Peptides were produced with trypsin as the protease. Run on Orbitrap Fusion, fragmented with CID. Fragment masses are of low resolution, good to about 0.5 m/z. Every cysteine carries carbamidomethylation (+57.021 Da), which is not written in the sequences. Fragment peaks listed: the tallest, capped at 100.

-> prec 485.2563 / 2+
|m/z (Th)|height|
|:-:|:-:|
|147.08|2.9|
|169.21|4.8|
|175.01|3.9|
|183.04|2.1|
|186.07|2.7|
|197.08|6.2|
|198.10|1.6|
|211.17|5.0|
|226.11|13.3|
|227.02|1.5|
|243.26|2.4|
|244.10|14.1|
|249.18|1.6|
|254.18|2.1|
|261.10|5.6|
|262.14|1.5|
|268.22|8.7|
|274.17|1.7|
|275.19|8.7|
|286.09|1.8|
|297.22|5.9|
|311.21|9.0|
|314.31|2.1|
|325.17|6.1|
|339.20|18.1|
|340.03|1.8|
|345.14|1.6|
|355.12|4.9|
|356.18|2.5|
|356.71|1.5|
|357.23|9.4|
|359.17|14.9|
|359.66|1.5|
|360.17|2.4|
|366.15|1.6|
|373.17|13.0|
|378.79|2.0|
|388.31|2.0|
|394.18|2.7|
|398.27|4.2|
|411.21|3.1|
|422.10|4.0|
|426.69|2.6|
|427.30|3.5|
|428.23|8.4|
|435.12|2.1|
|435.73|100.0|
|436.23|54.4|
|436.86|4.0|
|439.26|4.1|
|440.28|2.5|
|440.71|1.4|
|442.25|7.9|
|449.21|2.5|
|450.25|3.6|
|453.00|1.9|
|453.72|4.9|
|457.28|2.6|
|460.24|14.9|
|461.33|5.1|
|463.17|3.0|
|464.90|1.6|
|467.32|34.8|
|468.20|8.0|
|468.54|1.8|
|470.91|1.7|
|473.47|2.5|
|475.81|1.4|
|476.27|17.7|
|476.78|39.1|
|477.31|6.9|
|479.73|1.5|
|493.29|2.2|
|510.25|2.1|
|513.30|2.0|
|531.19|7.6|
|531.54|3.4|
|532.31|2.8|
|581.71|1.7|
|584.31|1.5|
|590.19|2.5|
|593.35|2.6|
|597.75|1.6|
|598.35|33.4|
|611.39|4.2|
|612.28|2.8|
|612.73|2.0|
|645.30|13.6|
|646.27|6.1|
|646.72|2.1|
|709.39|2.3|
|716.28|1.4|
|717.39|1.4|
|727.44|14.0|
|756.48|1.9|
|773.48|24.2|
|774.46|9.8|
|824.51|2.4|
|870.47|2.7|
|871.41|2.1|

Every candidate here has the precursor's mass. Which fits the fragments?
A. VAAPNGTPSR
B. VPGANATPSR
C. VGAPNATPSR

Answer: B

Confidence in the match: firm
Fragment matches: 175.01 = y1, 197.08 = b2, 226.11 = a3, 244.10 = y2-H2O, 254.18 = b3, 297.22 = a4, 325.17 = b4, 359.17 = y3, 411.21 = a5, 422.10 = b5-NH3, 435.73 = y9(2+), 439.26 = b5, 442.25 = y4-H2O, 460.24 = y4, 461.33 = y4 M+1, 476.27 = p-H2O(2+), 493.29 = b6-NH3, 510.25 = b6, 531.19 = y5, 593.35 = b7-H2O, 611.39 = b7, 645.30 = y6, 646.27 = y6 M+1, 773.48 = y8, 774.46 = y8 M+1, 870.47 = y9